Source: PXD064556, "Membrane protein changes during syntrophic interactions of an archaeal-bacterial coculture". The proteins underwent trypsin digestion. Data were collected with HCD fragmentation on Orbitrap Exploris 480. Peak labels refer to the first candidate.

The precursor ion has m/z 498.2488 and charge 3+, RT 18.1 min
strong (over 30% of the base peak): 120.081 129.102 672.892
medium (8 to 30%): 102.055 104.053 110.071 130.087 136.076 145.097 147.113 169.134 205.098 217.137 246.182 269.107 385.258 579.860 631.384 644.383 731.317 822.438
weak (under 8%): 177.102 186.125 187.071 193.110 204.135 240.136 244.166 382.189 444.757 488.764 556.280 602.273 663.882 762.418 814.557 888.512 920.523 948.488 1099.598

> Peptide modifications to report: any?
No modifications to list.

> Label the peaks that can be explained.
immonium E 102.055; immonium M 104.053; immonium H 110.071; y1-H2O 129.102; y1-NH3 130.087; immonium Y 136.076; y1 147.113; y2-H2O 186.125; y2 204.135; b2 269.107; b3 382.189; y10++ 556.280; b5 602.273; y6 631.384; b6 731.317; y7 762.418; y9 948.488

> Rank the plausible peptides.
* HMIYGEMGKLEGK | 99%

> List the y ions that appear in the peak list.
y1, y2, y6, y7, y9 and y10.